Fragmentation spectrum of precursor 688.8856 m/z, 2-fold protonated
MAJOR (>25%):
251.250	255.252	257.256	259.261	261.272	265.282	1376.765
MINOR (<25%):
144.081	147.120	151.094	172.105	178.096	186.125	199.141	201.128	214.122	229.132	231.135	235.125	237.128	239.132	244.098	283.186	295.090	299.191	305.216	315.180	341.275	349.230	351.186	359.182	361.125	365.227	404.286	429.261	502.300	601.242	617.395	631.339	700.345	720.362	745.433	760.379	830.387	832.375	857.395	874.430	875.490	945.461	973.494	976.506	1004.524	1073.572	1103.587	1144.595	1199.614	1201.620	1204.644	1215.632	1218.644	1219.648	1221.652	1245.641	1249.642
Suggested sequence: (tmtpro)-VVNEEEVVR
Probability: 90%
Mods: a TMTpro tag on the N-terminus; Molecular formula: C53[13C]7H102N14[15N]2O20; Theoretical neutral mass: 1375.7632 Da; Mass error: -4.7 ppm; Bond coverage: 7 of 8; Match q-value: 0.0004; Measured neutral mass: 1375.757 Da; Residues whose order the peaks leave open: V8-R9
Peak identities: y4 502.30, y5 631.34, y6 760.38, y7 874.43, y8 973.49, b1 404.29, b3 617.40, b5 875.49, b6 1004.52, b7 1103.59, y7-NH3 857.40, prec 1376.77, whole tag 305.22

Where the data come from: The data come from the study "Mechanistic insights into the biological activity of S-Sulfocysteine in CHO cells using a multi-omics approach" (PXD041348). The sample under study is from Cricetulus griseus. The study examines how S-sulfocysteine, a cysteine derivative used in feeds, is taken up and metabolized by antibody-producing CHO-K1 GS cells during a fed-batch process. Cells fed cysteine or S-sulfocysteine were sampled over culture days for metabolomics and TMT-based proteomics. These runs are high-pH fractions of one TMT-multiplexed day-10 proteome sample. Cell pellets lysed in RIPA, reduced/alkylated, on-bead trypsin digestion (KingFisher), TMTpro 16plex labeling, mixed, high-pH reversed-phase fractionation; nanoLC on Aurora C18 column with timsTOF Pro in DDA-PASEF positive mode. The sample: run type: fraction series; strain: CHO-K1 GS; material: cells; extract: tryptic peptides, high pH reversed-phase fraction; fraction: fraction 1. enzyme=trypsin. The mass spectrometer was timsTOF Pro.